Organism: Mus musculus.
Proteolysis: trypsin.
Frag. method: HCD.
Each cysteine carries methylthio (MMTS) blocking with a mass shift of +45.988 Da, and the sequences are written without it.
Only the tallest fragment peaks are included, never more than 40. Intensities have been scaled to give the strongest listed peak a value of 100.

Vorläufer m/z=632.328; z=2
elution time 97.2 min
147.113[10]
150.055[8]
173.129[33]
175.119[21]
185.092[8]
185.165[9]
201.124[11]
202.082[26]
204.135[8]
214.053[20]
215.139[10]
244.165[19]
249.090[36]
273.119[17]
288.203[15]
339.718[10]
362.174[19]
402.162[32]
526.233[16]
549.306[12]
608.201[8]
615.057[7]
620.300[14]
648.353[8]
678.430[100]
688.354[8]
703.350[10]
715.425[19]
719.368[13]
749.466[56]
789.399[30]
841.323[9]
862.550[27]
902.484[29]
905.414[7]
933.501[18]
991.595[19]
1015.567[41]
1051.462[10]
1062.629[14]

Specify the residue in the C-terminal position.
K, lysine.

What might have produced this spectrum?
#1 TM[Oxidation]LLTDISEPK - secure

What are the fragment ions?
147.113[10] y1
150.055[8] ?
173.129[33] ?
175.119[21] ?
185.092[8] b2-CH4SO
185.165[9] ?
201.124[11] ?
202.082[26] ?
204.135[8] ?
214.053[20] ?
215.139[10] ?
244.165[19] y2
249.090[36] b2
273.119[17] ?
288.203[15] ?
339.718[10] ?
362.174[19] b3
402.162[32] ?
526.233[16] ?
549.306[12] ?
608.201[8] ?
615.057[7] ?
620.300[14] ?
648.353[8] ?
678.430[100] ?
688.354[8] y6
703.350[10] ?
715.425[19] ?
719.368[13] ?
749.466[56] ?
789.399[30] y7
841.323[9] ?
862.550[27] ?
902.484[29] y8
905.414[7] ?
933.501[18] ?
991.595[19] ?
1015.567[41] y9
1051.462[10] ?
1062.629[14] ?

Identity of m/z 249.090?
The m/z 249.090 peak is b2, meaning the first 2 residues (TM), charge 1+.

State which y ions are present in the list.
y1, y2, y6, y7, y8 and y9.